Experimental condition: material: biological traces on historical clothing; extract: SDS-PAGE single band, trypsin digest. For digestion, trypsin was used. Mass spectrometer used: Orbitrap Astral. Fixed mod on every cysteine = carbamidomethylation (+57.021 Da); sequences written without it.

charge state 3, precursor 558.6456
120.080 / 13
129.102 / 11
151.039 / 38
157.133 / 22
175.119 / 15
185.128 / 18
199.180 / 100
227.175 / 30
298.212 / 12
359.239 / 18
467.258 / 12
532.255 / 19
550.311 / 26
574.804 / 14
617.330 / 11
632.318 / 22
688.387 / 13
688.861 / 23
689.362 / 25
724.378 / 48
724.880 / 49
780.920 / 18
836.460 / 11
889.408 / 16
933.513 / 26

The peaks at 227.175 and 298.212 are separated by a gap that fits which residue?
Subtraction gives 71.037, which matches the residue mass of alanine (A) (71.037).

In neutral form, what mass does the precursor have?
1672.915 Da. Working: subtract the proton mass 1.00728 from the m/z, then multiply by 3.

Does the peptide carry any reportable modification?
No, none to report.

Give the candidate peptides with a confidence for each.
IIAIDTNPSKFDLAR
Confidence: 99%

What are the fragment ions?
120.080  immonium F
157.133  int. IA-CO
175.119  y1
185.128  int. IA
199.180  a2
227.175  b2
298.212  b3
359.239  y3
467.258  y8²⁺
574.804  y10²⁺
632.318  y11²⁺
688.861  y12²⁺
689.362  y12²⁺ iso1
724.378  y13²⁺
724.880  y13²⁺ iso1
780.920  y14²⁺
836.460  y7
933.513  y8

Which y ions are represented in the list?
y1, y3, y7, y8, y10, y11, y12, y13 and y14.

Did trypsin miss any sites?
It contains 1, located after K10.

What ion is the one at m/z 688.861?
What appears at m/z 688.861 is y12²⁺, namely the last 12 residues (IDTNPSKFDLAR), charge 2+.

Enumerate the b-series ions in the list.
b2 and b3.